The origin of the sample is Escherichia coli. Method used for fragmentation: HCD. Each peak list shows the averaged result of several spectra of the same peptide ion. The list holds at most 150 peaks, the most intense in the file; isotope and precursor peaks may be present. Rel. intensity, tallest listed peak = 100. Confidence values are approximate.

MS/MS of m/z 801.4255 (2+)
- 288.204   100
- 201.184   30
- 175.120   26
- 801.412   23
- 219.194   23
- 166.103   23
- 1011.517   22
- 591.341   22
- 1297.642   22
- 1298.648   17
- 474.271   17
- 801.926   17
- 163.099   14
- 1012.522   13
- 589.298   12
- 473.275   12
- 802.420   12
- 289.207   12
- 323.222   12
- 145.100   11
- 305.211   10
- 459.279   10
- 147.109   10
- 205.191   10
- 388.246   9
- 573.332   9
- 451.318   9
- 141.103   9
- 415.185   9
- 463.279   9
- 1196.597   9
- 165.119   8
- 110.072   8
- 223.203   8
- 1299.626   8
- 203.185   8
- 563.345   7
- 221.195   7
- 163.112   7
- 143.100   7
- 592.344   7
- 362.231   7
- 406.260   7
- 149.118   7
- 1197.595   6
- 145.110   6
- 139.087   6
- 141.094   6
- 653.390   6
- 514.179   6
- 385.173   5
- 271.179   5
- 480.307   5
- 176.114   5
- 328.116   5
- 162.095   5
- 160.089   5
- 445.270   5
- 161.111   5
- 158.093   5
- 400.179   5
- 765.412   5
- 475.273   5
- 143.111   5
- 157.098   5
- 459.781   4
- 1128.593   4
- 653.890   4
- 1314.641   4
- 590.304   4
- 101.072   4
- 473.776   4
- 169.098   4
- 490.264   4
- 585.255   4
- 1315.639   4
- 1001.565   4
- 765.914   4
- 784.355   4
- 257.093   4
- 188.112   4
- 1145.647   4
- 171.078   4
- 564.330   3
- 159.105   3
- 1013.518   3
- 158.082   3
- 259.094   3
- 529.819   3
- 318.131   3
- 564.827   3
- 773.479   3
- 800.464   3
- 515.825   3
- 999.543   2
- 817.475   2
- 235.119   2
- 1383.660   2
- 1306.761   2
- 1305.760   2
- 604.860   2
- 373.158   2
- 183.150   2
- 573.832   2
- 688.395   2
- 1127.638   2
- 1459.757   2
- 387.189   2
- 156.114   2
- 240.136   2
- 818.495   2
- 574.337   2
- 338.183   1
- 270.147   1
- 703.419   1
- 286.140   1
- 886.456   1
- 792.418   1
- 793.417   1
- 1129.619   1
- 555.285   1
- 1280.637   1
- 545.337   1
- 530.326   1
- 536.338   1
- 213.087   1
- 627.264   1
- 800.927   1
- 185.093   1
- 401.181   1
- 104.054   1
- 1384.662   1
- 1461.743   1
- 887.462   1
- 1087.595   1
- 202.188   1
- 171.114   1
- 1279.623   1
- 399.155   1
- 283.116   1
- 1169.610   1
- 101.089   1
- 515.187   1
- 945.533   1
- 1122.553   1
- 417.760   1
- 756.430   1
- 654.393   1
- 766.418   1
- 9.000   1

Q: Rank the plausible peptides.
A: (itraq8)-TGQPLPDDADLR 99%

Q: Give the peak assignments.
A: Q immonium 101.072, y1-17 158.093, y1 175.120, y2-17 271.179, y2 288.204, y2 13C 289.207, cleaved tag 305.211, PDD internal 328.116, PDDA internal 399.155, b1 406.260, DADL internal 415.185, b2-18 445.270, b2 463.279, y4 474.271, y4 13C 475.273, PDDAD internal 514.179, PDDAD internal 13C 515.187, a3 563.345, b3-18 573.332, b3-18 13C 574.337, y5 589.298, y5 13C 590.304, b3 591.341, b3 13C 592.344, PDDADL internal 627.264, b4 688.395, y7-17 784.355, precursor-18^2+ 792.418, y9 1011.517, y9 13C 1012.522, y9 13C2 1013.518, y10-17 1122.553, b8 1128.593, y11 1196.597, y11 13C 1197.595, b10-17 1297.642, b10-17 13C 1298.648, b10 1314.641, b10 13C 1315.639

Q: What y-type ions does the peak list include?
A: y1, y2, y4, y5, y9 and y11.

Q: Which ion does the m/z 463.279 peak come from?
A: The ion b2 gives the peak at m/z 463.279; it corresponds to the first 2 residues (TG), charge 1+.

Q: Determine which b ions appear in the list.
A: b1, b2, b3, b4, b8 and b10.

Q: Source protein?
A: Met repressor (metJ, P0A8U6), residues 67 to 78.